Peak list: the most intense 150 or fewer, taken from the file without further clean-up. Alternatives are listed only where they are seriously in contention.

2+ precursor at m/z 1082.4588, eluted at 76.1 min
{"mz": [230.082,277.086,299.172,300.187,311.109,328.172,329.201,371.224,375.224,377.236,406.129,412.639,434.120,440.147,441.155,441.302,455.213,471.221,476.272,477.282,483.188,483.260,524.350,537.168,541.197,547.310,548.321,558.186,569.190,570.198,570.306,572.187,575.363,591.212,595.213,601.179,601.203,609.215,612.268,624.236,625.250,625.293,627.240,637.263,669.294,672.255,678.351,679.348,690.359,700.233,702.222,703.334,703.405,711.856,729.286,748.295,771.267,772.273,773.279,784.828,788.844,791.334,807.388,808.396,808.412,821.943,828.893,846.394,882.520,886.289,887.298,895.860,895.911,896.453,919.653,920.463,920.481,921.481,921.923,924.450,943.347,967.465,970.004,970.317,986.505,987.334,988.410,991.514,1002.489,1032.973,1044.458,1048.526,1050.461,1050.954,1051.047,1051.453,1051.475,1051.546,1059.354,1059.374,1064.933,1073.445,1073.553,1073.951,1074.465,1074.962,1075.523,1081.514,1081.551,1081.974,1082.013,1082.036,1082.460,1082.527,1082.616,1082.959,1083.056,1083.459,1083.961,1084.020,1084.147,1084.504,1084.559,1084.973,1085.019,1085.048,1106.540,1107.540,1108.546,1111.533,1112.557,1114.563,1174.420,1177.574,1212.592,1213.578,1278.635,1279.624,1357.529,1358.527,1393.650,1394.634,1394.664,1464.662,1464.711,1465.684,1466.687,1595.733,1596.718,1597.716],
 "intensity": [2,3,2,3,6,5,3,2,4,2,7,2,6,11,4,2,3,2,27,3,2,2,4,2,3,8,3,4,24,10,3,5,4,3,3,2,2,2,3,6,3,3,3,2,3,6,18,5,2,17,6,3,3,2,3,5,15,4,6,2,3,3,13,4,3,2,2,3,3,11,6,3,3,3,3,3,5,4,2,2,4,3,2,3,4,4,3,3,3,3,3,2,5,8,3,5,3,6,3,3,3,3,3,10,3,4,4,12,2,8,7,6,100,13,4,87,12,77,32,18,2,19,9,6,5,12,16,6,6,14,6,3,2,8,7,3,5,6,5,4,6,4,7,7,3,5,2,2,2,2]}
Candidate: YM[Oxidation]EEMADTADAIEMATLDK
Estimated probability: 0.99
Mods: oxidation on M2; Chemical formula: C89H142N20O36S3; Monoisotopic mass: 2162.9058 Da; Mass error: -1.3 ppm; Share of listed intensity explained: 58%; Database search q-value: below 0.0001; Protein: Dynactin subunit 1 (DCTN1, Q14203); Residues the ladder does not order: Y1-M2, L17-K19
Ions assigned:
internal M[Oxidation]E 277.086
b2 311.109
y3 375.224
internal M[Oxidation]EE 406.129
b3 440.147
b3 isotope 441.155
y4 476.272
internal M[Oxidation]EEM 537.168
a4 541.197
y5 547.310
b4 569.190
b4 isotope 570.198
y6 678.351
b5 700.233
b6 771.267
b6 isotope 772.273
y7 807.388
y7 isotope 808.396
b7 886.289
b7 isotope 887.298
y8 920.481
y8 isotope 921.481
b8 987.334
y9 991.514
precursor-CH4SO++ 1050.461
precursor-CH4SO++ isotope 1050.954
precursor-CH4SO++ 2nd isotope 1051.453
precursor-H2O++ 1073.445
precursor-NH3++ 1073.951
precursor++ 1082.460
precursor++ isotope 1082.959
precursor++ 2nd isotope 1083.459
precursor++ 3rd isotope 1083.961
y10 1106.540
y10 isotope 1107.540
y10 2nd isotope 1108.546
y11 1177.574
y12 1278.635
b12 1357.529
b12 isotope 1358.527
y13 1393.650
y13 isotope 1394.664
y14 1464.711
y15 1595.733

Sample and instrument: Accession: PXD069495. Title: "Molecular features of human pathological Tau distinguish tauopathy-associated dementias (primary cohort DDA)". The sample under study is from Homo sapiens. Sample conditions: material: cerebral cortex; clinical group: chronic traumatic encephalopathy; extract: sarkosyl-insoluble fraction. The digesting enzyme was trypsin. Run on timsTOF Pro.